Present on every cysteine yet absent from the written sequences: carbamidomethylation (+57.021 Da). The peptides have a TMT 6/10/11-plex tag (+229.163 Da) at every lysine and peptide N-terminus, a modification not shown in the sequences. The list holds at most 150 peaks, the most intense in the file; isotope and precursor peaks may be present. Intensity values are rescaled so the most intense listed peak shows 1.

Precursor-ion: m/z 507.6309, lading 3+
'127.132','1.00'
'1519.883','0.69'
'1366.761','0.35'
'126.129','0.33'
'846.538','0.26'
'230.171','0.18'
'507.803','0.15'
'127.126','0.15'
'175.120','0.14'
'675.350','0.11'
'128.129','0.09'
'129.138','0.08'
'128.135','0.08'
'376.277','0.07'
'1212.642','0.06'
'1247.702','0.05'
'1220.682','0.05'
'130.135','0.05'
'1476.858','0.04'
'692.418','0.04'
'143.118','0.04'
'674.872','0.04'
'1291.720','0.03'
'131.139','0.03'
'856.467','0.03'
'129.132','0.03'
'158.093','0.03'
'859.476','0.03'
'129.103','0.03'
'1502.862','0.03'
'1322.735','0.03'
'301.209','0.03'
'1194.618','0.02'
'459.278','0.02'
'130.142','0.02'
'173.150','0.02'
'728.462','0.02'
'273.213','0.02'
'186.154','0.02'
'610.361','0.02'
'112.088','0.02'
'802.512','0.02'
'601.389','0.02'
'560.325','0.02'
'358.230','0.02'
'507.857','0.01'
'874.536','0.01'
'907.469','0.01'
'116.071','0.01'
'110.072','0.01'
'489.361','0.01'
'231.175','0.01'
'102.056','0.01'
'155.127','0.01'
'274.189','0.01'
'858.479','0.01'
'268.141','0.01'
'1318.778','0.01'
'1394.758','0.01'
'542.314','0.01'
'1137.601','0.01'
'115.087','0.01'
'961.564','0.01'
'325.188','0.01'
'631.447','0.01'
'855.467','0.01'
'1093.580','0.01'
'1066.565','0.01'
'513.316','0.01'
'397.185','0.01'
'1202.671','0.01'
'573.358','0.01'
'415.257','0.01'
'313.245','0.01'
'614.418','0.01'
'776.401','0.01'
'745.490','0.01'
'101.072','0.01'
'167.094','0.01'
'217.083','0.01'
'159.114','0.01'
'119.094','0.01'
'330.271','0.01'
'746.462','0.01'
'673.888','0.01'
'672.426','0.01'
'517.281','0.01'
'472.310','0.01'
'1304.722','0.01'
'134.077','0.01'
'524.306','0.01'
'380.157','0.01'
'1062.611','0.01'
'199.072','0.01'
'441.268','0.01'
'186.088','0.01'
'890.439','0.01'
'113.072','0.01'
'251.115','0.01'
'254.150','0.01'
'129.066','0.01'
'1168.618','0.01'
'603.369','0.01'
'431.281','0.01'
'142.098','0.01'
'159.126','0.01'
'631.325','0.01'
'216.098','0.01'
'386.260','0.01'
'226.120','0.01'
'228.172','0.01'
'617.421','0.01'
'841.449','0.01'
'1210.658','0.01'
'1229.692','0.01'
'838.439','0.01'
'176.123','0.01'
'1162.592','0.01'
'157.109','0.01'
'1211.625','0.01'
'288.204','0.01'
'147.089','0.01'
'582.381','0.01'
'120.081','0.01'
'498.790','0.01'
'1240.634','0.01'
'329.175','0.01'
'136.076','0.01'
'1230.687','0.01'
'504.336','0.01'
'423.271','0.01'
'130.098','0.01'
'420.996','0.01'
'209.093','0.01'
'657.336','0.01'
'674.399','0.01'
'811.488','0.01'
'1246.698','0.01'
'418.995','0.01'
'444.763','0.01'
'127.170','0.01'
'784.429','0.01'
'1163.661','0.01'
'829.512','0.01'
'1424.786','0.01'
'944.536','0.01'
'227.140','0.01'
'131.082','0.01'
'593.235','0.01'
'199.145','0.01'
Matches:
* AGTTDTNKVR - secure
Modifications: only the fixed ones
Formula: C58[13C]8H115N17[15N]2O21
Monoisotopic mass: 1519.8724 Da
Error: -1.0 ppm
Explained intensity: 56%
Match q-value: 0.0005
Protein match: Putative branched-chain amino acid transport protein (ABC superfamily, peri_bind) (CNECB9_4980021, A0A1K0IN95)
Protein positions: 340-349
Protein's organism: Cupriavidus necator
Measured neutral mass: 1519.871 Da
Fragment annotation: imm(R-NH3) at 112.088 | tag reporter at 126.129 | tag reporter at 127.126 | tag reporter at 127.132 | tag reporter at 128.129 | tag reporter at 128.135 | tag reporter at 129.132 | tag reporter at 129.138 | tag reporter at 130.135 | tag reporter at 130.142 | tag reporter at 131.139 | y1-H2O at 157.109 | y1-NH3 at 158.093 | y1 at 175.120 | y1 M+1 at 176.123 | whole tag at 230.171 | whole tag M+1 at 231.175 | a1 at 273.213 | y2 at 274.189 | b1 at 301.209 | b2 at 358.230 | y5-NH3(2+) at 415.257 | a3 at 431.281 | b3-H2O at 441.268 | b3 at 459.278 | b4-H2O at 542.314 | b4 at 560.325 | internal TNK at 573.358 | y3-NH3 at 614.418 | y3 at 631.447 | b5-H2O at 657.336 | internal TNKV at 672.426 | b9(2+) at 673.888 | b5 at 675.350 | y4-NH3 at 728.462 | y4 at 745.490 | b6 at 776.401 | y5-NH3 at 829.512 | y5 at 846.538 | b7 at 890.439 | y6-NH3 at 944.536 | y6 at 961.564 | y7 at 1062.611 | y8 at 1163.661 | y9-H2O at 1202.671 | y9 at 1220.682 | b8-H2O at 1229.692 | b8-H2O M+1 at 1230.687 | b8 at 1247.702

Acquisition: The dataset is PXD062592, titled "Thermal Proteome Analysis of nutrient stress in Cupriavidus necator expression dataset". The origin of the sample is Cupriavidus necator H16. Recorded for this sample: strain: H16; material: cells. The enzyme used for digestion was trypsin. MS used: Q Exactive. Charge deconvolution was applied to those fragments whose charge was readable.